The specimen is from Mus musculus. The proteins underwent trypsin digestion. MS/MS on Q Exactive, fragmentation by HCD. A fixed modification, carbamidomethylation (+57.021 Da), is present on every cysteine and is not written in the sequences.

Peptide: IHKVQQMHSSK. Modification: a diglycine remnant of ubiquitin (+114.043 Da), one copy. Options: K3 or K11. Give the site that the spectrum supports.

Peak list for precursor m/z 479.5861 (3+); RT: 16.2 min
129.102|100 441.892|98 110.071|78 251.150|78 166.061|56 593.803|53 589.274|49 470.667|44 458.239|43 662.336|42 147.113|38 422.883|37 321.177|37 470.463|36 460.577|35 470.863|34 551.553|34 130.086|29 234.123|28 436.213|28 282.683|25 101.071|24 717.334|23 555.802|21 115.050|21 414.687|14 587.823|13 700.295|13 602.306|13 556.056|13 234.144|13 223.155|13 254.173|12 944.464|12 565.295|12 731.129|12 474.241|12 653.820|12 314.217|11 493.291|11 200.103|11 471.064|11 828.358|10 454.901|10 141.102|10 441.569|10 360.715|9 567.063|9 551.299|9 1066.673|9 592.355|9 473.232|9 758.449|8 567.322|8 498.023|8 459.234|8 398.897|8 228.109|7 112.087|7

K3 fits y1 at 147.113, y4 at 458.239 and y5 at 589.274; the alternative, K11, fails to. IHK(gg)VQQMHSSK, with K3 as the site.

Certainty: 99%
Assigned peaks: 101.071 (imm. Q) | 110.071 (imm. H) | 129.102 (y1-H2O) | 130.086 (y1-NH3) | 147.113 (y1) | 223.155 (a2) | 234.144 (y2) | 251.150 (b2) | 321.177 (y3) | 360.715 (b5^2) | 414.687 (y7-NH3^2) | 441.892 (y10^3) | 458.239 (y4) | 493.291 (b3) | 589.274 (y5) | 592.355 (b4) | 593.803 (y9^2) | 602.306 (b9^2) | 653.820 (y10-NH3^2) | 662.336 (y10^2) | 717.334 (y6) | 828.358 (y7-NH3) | 944.464 (y8)